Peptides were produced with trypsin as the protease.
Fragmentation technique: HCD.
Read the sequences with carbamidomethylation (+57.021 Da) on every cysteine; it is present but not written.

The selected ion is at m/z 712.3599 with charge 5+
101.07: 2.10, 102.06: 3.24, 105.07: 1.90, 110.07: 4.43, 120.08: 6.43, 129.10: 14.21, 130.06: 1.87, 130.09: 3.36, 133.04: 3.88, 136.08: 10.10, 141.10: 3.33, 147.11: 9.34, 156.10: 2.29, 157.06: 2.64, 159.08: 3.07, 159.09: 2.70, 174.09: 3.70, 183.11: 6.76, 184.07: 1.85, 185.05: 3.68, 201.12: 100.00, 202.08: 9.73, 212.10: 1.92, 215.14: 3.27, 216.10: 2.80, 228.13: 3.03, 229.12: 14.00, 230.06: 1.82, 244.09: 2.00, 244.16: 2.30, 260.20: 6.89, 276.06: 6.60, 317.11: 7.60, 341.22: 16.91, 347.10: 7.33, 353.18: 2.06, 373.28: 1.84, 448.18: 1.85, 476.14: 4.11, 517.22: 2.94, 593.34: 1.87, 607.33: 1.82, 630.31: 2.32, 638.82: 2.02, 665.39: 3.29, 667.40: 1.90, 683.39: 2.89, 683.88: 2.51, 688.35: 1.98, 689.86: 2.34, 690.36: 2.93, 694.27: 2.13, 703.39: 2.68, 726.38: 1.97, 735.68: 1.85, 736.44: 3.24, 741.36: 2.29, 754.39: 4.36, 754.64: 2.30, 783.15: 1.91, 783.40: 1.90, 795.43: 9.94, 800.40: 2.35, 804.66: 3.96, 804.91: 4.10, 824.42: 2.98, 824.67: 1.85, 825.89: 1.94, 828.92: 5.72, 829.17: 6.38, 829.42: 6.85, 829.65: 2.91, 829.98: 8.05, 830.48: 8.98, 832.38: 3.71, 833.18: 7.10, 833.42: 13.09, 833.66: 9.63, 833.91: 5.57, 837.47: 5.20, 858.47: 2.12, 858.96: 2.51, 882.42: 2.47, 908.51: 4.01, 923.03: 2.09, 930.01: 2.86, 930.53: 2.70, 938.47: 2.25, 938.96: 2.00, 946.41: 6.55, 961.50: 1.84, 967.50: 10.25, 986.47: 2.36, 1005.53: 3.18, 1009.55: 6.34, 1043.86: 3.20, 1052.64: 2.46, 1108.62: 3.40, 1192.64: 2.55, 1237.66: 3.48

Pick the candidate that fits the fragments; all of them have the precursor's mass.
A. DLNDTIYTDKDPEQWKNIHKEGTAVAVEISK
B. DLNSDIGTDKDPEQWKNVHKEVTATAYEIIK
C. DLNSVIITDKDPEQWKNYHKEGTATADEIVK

Pick B, DLNSDIGTDKDPEQWKNVHKEVTATAYEIIK.

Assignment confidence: secure, 99%
Fragment matches: y(1) 147.11 | y(2) 260.20 | y(3) 373.28 | y(5) 665.39 | y(6) 736.44 | y(7) 837.47 | y(8) 908.51 | y(9) 1009.55 | y(10) 1108.62 | y(11) 1237.66 | y(12) 2+ 683.39 | y(15) 2+ 858.47 | y(20) 2+ 1192.64 | y(20) 3+ 795.43 | y(25) 3+ 967.50 | b(2) 229.12 | y(1)-H2O 129.10 | y(1)-NH3 130.09 | a(2) 201.12 | int(GT) 159.08 | int(NS-CO) 174.09 | int(NS-H2O) 184.07 | int(NS) 202.08 | int(LN) 228.13 | int(NSD) 317.11 | imm(Q) 101.07 | imm(E) 102.06 | imm(H) 110.07 | imm(Y) 136.08 | imm(W) 159.09